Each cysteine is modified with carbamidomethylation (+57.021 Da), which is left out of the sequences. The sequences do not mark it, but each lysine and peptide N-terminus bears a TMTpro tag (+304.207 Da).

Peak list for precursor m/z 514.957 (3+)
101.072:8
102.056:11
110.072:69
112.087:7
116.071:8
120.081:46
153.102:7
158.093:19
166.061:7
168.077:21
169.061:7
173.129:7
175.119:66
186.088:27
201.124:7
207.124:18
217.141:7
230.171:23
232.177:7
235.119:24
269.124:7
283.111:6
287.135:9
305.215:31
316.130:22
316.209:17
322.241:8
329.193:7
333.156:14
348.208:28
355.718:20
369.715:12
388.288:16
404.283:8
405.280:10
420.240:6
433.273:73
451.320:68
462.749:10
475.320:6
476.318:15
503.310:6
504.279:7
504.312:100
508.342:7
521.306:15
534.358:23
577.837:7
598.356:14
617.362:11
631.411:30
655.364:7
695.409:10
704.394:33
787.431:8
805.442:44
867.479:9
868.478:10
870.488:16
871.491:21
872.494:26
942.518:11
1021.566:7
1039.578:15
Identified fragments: 175.12: y1+; 504.28: y4+; 617.36: y5+; 704.39: y6+; 805.44: y7+; 433.27: b1+; 504.31: b2+; 369.72: b4++; 420.24: b5++; 1039.58: b7+; 158.09: y1-NH3+; 287.14: y2-NH3+; 787.43: y7-H2O+; 462.75: y8-H2O++; 405.28: a1+; 476.32: a2+; 173.13: int(SL-CO); 201.12: int(SL); 207.12: int(PH-CO); 235.12: int(PH); 101.07: imm(Q); 102.06: imm(E); 110.07: imm(H); 112.09: imm(R-NH3); 305.22: tag ion
Best match: QAPHTSLSIER
Posterior probability: 0.99
Modifications: only the fixed ones | Chemical formula: C60[13C]7H112N18[15N]2O21 | Calculated mass: 1541.8486 Da | Share of listed intensity explained: 51% | Backbone bonds with an ion: 7 of 10 | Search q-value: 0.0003 | Stretches of unproven order: P3-H4, S8-E10

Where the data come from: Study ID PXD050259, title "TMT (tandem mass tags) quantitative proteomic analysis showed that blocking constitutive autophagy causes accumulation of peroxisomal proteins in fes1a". The analysed material came from Arabidopsis thaliana. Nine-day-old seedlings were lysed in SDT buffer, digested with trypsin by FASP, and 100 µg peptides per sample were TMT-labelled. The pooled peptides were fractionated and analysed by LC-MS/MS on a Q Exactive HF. Recorded for this sample: material: seedlings; medium: MS solid medium. The proteins had been digested by trypsin. Data were collected with HCD fragmentation on Q Exactive HF.